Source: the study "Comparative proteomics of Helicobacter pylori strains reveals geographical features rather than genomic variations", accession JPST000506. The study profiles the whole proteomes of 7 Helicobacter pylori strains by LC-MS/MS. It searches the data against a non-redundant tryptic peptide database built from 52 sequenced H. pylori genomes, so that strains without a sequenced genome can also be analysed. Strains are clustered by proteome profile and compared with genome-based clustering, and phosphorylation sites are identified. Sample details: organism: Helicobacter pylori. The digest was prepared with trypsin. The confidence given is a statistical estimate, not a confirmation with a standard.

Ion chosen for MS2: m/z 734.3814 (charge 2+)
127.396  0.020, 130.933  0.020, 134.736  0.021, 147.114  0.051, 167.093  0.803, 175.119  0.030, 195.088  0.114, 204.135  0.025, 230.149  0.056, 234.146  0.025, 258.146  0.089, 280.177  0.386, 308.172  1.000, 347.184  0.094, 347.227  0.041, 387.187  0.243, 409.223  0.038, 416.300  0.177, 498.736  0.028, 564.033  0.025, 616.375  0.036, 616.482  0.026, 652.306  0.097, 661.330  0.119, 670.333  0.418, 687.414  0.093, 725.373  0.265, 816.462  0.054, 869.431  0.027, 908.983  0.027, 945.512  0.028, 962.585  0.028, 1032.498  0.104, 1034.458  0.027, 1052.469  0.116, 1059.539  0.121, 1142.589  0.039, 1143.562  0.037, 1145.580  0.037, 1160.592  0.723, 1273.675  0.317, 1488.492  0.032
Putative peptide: H[+57.0215]LTNEEAAEIRK - medium / [+57.0215]-HLTNEEAAEIRK - very low
Same sequence; the site is what is uncertain.
Explained peaks (top candidate):
147.114: y1
167.093: a1
280.177: a2
308.172: b2
409.223: b3
416.300: y3
616.375: y5
652.306: b5
661.330: b11^2
687.414: y6
725.373: parent-H2O^2
816.462: y7
945.512: y8
1034.458: b9-H2O
1052.469: b9
1059.539: y9
1142.589: y10-H2O
1143.562: y10-NH3
1160.592: y10
1273.675: y11